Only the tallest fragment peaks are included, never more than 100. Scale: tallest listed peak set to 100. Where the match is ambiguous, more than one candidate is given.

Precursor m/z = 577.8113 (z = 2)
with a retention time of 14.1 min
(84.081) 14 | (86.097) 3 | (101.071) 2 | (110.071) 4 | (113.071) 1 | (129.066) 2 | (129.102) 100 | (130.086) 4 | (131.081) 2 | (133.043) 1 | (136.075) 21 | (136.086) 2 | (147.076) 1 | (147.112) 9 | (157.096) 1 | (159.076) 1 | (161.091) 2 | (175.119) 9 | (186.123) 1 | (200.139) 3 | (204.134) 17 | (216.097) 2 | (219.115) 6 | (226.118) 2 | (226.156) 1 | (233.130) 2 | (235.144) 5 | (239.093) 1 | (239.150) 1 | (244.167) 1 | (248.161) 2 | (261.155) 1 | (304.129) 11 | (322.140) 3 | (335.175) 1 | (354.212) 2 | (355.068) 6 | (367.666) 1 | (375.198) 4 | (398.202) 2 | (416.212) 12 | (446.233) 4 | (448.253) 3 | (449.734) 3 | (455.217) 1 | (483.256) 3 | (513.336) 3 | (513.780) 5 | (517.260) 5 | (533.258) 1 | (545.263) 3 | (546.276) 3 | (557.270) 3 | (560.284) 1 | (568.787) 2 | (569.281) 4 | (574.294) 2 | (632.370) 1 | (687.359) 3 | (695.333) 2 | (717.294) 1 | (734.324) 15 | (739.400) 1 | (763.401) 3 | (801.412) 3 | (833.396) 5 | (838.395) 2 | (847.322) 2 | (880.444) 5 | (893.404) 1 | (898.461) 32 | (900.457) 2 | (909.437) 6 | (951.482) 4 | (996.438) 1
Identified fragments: 84.081 = immonium K-NH3 | 86.097 = immonium L/I | 101.071 = a2 | 129.066 = b2 | 129.102 = y1-H2O | 130.086 = y1-NH3 | 147.112 = y1 | 186.123 = y2-H2O | 204.134 = y2 | 239.150 = b3-H2O | 354.212 = b4 | 398.202 = y4-H2O | 416.212 = y4 | 449.734 = y9++ | 483.256 = int PNGLT | 513.780 = y10++ | 517.260 = y5 | 687.359 = y7 | 739.400 = b8 | 801.412 = y8 | 880.444 = y9-H2O | 898.461 = y9 | 951.482 = b10
Top candidate: GAKPNGLTPDGK - 99%
Modifications: none | Molecular formula: C49H83N15O17 | Calculated mass: 1153.6091 Da | Error: -0.9 ppm | Backbone bonds with an ion: 8 of 11 | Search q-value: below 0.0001 | Protein match: Myotrophin (100119979, A0A7M7G8I7) | Taxon: Nasonia vitripennis
Apparently also in the isolation window: GTYVC[Carbamidomethyl]QANNK, charge 2, m/z 577.77; its peaks: 159.076 = b2 | 261.155 = y2 | 322.140 = b3 | 375.198 = y3 | 446.233 = y4 | 574.294 = y5 | 734.324 = y6 | 833.396 = y7

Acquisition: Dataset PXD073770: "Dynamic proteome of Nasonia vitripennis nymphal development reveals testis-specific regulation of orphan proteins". Material from Nasonia vitripennis was analysed. Proteolysis was carried out with trypsin. The measurements were made on Q Exactive HF.